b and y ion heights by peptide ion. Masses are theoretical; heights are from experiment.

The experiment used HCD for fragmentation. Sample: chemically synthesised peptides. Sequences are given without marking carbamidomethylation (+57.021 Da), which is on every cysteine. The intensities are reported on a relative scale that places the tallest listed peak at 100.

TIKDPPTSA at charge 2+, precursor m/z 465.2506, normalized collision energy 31
177.087 100 y2
215.139 30 b2
326.687 9 b6 2+
343.234 6 b3
375.187 14 y4
377.211 5 b7 2+
420.727 2 b8 2+
458.261 53 b4
472.240 98 y5
555.314 37 b5
587.267 8 y6
652.366 6 b6
715.362 87 y7
753.414 33 b7
828.446 6 y8
840.446 6 b8

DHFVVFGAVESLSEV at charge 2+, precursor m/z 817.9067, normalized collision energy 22
118.086 12 y1
247.129 43 y2
253.093 15 b2
334.161 100 y3
400.162 14 b3
447.245 20 y4
486.751 29 b9 2+
499.230 44 b4
534.277 34 y5
551.272 30 b10 2+
594.788 69 b11 2+
598.298 87 b5
651.330 22 b12 2+
663.320 47 y6
694.846 51 b13 2+
745.367 66 b6
760.393 29 y14 2+
762.388 23 y7
802.388 14 b7
873.425 89 b8
890.447 14 y9
972.494 88 b9
1037.515 37 y10
1101.536 74 b10
1136.583 9 y11
1188.568 43 b11
1301.652 30 b12
1388.684 32 b13

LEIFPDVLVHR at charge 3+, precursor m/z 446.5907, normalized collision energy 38
156.593 2 y2 2+
175.119 60 y1
206.127 2 y3 2+
243.134 94 b2
262.669 4 y4 2+
312.178 22 y2
356.218 16 b3
369.716 3 y6 2+
411.246 77 y3
418.243 49 y7 2+
491.777 5 y8 2+
503.286 3 b4
524.330 82 y4
623.399 93 y5
738.426 84 y6
835.478 100 y7
982.547 9 y8